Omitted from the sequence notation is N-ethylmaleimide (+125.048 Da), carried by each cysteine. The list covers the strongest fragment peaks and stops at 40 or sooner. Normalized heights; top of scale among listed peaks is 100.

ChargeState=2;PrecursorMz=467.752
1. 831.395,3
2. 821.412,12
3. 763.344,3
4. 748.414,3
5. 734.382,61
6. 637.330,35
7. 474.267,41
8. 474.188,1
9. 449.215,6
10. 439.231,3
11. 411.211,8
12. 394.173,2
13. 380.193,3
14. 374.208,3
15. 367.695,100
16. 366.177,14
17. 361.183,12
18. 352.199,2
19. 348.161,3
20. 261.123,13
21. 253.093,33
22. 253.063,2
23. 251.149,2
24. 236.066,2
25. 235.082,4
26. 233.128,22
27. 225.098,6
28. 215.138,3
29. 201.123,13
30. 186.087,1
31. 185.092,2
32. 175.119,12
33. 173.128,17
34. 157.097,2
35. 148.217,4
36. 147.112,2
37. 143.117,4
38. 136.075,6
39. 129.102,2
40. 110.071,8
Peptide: ISPYLADR
Match confidence: very high
Modified residues: none
Explained intensity: 75%
Backbone bonds with an ion: 6 of 7
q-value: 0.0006
Precursor neutral mass: 933.489 Da
Order taken from the database: A6-D7
Fragment matches:
m/z 136.075: immonium Y
m/z 157.097: int(SP-CO)
m/z 173.128: a2
m/z 175.119: y1
m/z 185.092: int(SP)
m/z 201.123: b2
m/z 233.128: int(PY-CO)
m/z 261.123: int(PY)
m/z 361.183: y3
m/z 367.695: y6++
m/z 374.208: int(PYL)
m/z 411.211: y7++
m/z 474.267: y4
m/z 637.330: y5
m/z 734.382: y6
m/z 821.412: y7

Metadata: Species listed for the study: Yarrowia lipolytica and Rhodotorula toruloides. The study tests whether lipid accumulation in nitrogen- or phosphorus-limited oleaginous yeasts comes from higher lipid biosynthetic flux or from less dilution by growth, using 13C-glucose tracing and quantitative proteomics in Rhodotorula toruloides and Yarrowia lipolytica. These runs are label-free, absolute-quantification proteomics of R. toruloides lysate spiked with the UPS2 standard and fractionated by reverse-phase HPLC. Sample conditions: strain: IFO0880; material: cells; method: label-free data-dependent acquisition, Orbitrap Fusion Lumos. Cleavage enzyme: trypsin. Note that fragmentation was by HCD.